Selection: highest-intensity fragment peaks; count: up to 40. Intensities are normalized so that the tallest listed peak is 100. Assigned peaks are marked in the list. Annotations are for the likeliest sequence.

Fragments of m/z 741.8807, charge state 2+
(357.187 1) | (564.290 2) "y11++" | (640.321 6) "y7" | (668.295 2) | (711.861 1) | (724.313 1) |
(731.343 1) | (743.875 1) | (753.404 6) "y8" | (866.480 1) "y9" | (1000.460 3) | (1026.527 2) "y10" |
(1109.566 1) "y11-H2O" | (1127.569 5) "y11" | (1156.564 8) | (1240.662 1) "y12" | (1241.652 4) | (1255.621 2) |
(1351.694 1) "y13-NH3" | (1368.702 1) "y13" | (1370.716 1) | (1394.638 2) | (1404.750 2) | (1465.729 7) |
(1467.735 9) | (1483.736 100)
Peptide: NQITC(cam)LLGHNGAGK, 0.99
Modifications: carbamidomethylation on C5 | Chemical formula: C61H103N21O20S | Share of listed intensity explained: 15% | Bonds covered: 7 of 13 | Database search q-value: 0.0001 | Neutral mass: 1481.747 Da | Stretches of unproven order: G8-K14

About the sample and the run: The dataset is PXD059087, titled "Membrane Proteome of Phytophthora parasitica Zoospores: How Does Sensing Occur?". Species sampled: Phytophthora nicotianae. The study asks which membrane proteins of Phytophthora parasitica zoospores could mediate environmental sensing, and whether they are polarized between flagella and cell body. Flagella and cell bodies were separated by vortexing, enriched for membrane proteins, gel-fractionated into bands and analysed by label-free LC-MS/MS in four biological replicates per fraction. Sample conditions: material: zoospore flagella membrane fraction; time: zoospore stage; medium: V8 liquid medium, then 2% water agar for 7 days, zoospores released in water; extract: membrane-enriched (Mem-PER), SDS-PAGE gel band in-gel tryptic digest. The peptides come from proteins digested with trypsin. MS used: timsTOF Pro.